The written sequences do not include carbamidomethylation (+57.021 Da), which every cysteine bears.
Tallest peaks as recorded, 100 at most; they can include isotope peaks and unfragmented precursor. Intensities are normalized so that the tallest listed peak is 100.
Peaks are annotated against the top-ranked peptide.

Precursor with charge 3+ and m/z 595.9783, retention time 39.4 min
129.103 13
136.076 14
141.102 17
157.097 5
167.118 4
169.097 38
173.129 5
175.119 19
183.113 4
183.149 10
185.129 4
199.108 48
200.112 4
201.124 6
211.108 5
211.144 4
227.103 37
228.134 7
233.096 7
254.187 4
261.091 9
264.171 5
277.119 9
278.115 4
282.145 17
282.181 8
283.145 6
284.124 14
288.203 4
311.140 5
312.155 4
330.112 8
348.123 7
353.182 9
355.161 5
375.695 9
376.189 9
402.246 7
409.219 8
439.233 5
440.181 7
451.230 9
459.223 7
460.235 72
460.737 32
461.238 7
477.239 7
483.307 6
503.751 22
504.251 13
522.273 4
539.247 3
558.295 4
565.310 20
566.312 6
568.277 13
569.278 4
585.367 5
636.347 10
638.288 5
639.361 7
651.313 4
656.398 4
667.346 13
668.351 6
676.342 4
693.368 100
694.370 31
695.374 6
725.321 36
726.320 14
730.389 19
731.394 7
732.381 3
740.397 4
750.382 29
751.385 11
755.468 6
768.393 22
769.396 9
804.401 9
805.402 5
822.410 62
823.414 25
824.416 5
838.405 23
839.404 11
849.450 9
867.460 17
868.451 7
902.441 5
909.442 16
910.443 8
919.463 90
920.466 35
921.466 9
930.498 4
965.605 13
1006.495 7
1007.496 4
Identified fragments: 136.076 (immonium Y), 173.129 (internal VT-CO), 175.119 (y1), 183.113 (internal VT-H2O), 199.108 (internal PE-CO), 200.112 (internal PE-CO iso1), 201.124 (internal VT), 227.103 (internal PE), 228.134 (internal NL), 264.171 (a2), 277.119 (internal FE), 278.115 (internal YN), 283.145 (internal YF-CO), 284.124 (internal PEG), 288.203 (y2), 311.140 (internal YF), 355.161 (internal PEGA), 375.695 (b6-H2O^2), 376.189 (b6-NH3^2), 402.246 (y3), 439.233 (b3), 440.181 (internal YFE), 451.230 (y8-H2O^2), 460.235 (y8^2), 460.737 (y8^2 iso1), 461.238 (y8^2 iso2), 539.247 (internal YFEV), 565.310 (y4), 566.312 (y4 iso1), 568.277 (b4), 569.278 (b4 iso1), 636.347 (y5), 667.346 (b5), 668.351 (b5 iso1), 676.342 (y6-NH3), 693.368 (y6), 694.370 (y6 iso1), 695.374 (y6 iso2), 740.397 (a6), 750.382 (b6-H2O), 751.385 (b6-H2O iso1), 768.393 (b6), 769.396 (b6 iso1), 804.401 (y7-H2O), 805.402 (y7-H2O iso1), 822.410 (y7), 823.414 (y7 iso1), 824.416 (y7 iso2), 849.450 (b7-H2O), 867.460 (b7), 902.441 (y8-NH3), 919.463 (y8), 920.466 (y8 iso1), 921.466 (y8 iso2)
Proposed peptide: KYFEVTVPEGAYNLR - confident, 99%
Modifications: none; Chemical formula: C83H124N20O24; Calculated monoisotopic mass: 1784.9097 Da; Error: +1.9 ppm; Protein match: Matrix-associated zinc metalloprotease FibA (fibA, Q1CZD2); Neutral mass: 1784.913 Da; Residues the ladder does not order: K1-F3

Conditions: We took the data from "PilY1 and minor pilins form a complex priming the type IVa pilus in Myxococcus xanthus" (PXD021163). The specimen is from Myxococcus xanthus DK 1622. Enzyme: trypsin. Instrument | Q Exactive.